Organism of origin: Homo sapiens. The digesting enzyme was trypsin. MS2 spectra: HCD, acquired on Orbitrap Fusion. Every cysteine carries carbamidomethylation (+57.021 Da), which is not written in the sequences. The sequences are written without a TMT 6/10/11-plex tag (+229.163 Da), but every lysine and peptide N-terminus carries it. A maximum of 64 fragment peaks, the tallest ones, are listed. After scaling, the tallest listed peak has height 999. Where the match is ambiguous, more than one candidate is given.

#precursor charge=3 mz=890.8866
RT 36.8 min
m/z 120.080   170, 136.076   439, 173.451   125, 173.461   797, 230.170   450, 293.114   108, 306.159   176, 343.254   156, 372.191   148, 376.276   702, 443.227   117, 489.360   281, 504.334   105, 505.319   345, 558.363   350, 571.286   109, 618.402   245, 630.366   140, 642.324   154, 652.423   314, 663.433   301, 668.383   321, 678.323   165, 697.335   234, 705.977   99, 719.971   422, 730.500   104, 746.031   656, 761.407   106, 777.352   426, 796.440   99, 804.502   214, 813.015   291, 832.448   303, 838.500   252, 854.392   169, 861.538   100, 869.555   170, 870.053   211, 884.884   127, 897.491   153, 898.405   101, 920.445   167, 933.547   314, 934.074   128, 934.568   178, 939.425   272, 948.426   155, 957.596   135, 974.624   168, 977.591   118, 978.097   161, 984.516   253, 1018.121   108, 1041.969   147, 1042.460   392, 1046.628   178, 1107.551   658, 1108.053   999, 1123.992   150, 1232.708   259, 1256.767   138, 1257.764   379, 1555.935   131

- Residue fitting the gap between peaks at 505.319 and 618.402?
  The step is 113.083; leucine or isoleucine (L/I) has residue mass 113.084 and matches it.

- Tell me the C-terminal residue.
  K = lysine.

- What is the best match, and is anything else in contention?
  * LSTQVKPLIWIESVIEK | 0.99

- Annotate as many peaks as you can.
  tag ion 230.170
b(1)+ 343.254
y(1)+ 376.276
y(2)+ 505.319
b(6)++ 558.363
y(3)+ 618.402
b(8)++ 663.433
b(9)++ 719.971
y(5)+ 804.502
b(10)++ 813.015
b(11)++ 869.555
b(11)++ isotope 870.053
precursor-H2O+++ 884.884
y(6)+ 933.547
b(12)++ 934.074
b(12)++ isotope 934.568
b(13)++ 977.591
b(13)++ isotope 978.097
b(14)-H2O++ 1018.121
y(7)+ 1046.628
y(8)+ 1232.708
y(11)+ 1555.935
Likely co-fragmented peptide: GKDTCEEDCPGSTMGYMAQSTQYEK (4+, m/z 890.91): y(3)+ 668.383, y(4)+ 796.440, y(5)+ 897.491, y(6)+ 984.516